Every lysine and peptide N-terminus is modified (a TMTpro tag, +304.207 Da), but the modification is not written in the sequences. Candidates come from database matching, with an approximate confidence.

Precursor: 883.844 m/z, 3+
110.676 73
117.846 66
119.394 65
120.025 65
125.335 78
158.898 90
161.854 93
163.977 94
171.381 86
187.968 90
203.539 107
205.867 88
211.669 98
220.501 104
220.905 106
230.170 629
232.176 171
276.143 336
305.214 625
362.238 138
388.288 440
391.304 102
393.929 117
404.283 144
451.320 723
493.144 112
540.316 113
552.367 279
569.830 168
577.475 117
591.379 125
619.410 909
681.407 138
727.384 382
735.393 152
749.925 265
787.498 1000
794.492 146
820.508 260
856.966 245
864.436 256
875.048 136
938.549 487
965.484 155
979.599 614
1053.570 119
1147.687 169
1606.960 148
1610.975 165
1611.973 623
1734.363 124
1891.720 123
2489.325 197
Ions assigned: y1+ 451.320, cleaved tag 305.214, y6+ 938.549, y2+ 552.367, b9++ 749.925, b6+ 864.436, b7+ 965.484, b5+ 735.393, y4+ 794.492, y3+ 681.407, b1+ 362.238
Candidate sequences:
- GSANTETTKVNGSLETK | fairly confident
Mods: only the fixed ones; Chemical formula: C94[13C]21H196N24[15N]6O39; Intensity explained: 27%; Source protein: Non-selective voltage-gated ion channel VDAC1 (Vdac1, Q60932); Residues: 58-74; Specificity: one end was not made by the enzyme

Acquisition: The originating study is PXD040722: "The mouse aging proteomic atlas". Species sampled: Mus musculus. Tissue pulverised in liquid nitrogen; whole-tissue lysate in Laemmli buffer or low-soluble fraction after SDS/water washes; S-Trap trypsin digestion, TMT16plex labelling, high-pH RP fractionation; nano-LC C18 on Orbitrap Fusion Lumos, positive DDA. Protein digestion was performed with trypsin. Spectrometer: Orbitrap Fusion Lumos.